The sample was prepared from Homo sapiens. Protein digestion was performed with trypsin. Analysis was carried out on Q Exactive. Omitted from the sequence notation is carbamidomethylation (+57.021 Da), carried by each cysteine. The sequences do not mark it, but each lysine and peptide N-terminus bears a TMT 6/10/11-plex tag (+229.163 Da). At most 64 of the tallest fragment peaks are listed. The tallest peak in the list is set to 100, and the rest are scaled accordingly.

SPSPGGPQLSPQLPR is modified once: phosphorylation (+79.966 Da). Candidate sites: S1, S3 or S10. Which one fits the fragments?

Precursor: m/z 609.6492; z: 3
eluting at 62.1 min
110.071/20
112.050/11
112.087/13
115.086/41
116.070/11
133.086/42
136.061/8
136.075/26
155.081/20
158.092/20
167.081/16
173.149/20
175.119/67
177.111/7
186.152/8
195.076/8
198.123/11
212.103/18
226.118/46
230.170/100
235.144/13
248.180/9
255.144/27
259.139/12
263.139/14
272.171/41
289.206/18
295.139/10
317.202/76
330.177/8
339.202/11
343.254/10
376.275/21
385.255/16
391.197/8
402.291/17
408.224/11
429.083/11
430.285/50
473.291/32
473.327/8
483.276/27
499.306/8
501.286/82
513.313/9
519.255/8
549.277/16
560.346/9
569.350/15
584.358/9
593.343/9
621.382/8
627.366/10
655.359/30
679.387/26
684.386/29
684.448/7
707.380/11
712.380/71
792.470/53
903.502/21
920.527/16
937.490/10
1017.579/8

S10, not S3, is consistent with b3 at 501.286, b5 at 655.359 and b6 at 712.380. Agreement with b1 at 317.202, b3 at 501.286 and b6 at 712.380 is found for S10 but not for S1. Localized to S10: SPSPGGPQLS(+79.97)PQLPR.

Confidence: very high, 99%
Peak labels:
mz,ion
230.170,tag ion
501.286,b3
317.202,b1
712.380,b6
175.119,y1
792.470,y7-H3PO4
226.118,int. PQ
272.171,y2
473.291,a3
655.359,b5
684.386,a6
255.144,y2-NH3
483.276,b3-H2O
679.387,y6-H3PO4
158.092,y1-NH3
155.081,int. PG
289.206,a1
212.103,int. PGG
385.255,y3
920.527,y8-H3PO4
549.277,y9-H2O^2+
112.087,immonium R-NH3
339.202,int. PQL
198.123,int. PQ-CO
937.490,b8
627.366,a5
513.313,y4
593.343,y5-NH3
1017.579,y9-H3PO4